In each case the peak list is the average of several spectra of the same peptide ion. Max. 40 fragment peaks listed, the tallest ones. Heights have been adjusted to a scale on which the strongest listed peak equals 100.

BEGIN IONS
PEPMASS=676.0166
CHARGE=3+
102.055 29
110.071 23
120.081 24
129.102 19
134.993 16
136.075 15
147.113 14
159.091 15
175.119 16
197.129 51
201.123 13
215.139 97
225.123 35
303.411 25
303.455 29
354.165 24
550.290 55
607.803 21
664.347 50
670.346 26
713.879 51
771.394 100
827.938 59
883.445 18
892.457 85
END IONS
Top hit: EIELDVLDHLRAEGFNR [99%]
Elemental formula: C88H140N26O29; Bond coverage: 8 of 16; Taxon: Escherichia coli; Stretches of unproven order: E1-I2, H9-N16
Peak annotations: 102.055 a1 | 110.071 imm(H) | 120.081 imm(F) | 175.119 y1 | 215.139 a2 | 225.123 b2-H2O | 354.165 b3-H2O | 550.290 y9(2+) | 607.803 y10(2+) | 664.347 y11(2+) | 670.346 parent-NH3(3+) | 713.879 y12(2+) | 771.394 y13(2+) | 827.938 y14(2+) | 883.445 y15-H2O(2+) | 892.457 y15(2+)

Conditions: Taxonomy: Escherichia coli. Fragmentation technique: HCD.